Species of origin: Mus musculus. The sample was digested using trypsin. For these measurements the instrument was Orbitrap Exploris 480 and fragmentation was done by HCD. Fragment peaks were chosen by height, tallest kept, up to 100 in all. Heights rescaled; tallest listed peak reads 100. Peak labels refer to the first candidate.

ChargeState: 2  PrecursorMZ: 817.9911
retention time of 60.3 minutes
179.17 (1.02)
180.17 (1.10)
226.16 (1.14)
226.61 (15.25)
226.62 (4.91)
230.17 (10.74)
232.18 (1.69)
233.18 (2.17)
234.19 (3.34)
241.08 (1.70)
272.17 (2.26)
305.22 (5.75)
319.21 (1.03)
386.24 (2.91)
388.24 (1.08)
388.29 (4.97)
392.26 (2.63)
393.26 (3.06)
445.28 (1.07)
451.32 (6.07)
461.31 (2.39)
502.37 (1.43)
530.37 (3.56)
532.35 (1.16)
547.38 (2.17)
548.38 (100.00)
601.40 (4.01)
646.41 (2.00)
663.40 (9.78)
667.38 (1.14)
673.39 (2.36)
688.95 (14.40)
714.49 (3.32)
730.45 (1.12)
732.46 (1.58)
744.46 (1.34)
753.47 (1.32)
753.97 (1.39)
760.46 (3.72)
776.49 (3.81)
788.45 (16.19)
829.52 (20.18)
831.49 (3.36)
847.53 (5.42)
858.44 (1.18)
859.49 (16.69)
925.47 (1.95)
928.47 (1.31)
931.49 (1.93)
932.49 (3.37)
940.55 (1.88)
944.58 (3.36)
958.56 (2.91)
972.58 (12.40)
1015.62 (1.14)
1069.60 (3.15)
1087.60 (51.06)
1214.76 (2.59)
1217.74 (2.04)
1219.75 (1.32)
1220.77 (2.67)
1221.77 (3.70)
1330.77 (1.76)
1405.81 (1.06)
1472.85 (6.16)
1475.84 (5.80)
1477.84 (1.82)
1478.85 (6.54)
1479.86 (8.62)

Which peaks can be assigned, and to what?
451.32 = y(1) +K[TMTpro], 548.38 = y(2) +P, 663.40 = y(3) +D, 776.49 = y(4) +I, 847.53 = y(5) +A, 688.95 = y(7)^2+ +PK[TMTpro], 753.47 = y(8)^2+ +E, 788.45 = b(4), 859.49 = b(5) +A, 972.58 = b(6) +I, 1087.60 = b(7) +D, 530.37 = y(2)-H2O, 829.52 = y(5)-H2O, 744.46 = y(8)-H2O^2+, 241.08 = b(2)-H2O, 1069.60 = b(7)-H2O, 760.46 = a(4), 831.49 = a(5), 944.58 = a(6), 601.40 = internal-PK[TMTpro]A, 714.49 = internal-PK[TMTpro]AI, 730.45 = internal-EPK[TMTpro]A, 732.46 = internal-K[TMTpro]AID, 305.22 = whole tag, 753.97 = y(8)^2+ isotope

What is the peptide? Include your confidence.
[Acetyl]-SEPK[TMTpro]AIDPK[TMTpro]
Conf.: very high

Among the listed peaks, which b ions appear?
b4, b5, b6 and b7.

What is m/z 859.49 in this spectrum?
The identity of the m/z 859.49 peak is b(5): the first 5 residues (SEPKA), charge 1+.

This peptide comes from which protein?
Protein phosphatase 3 catalytic subunit alpha (Ppp3ca, P63328), residues 2 to 10.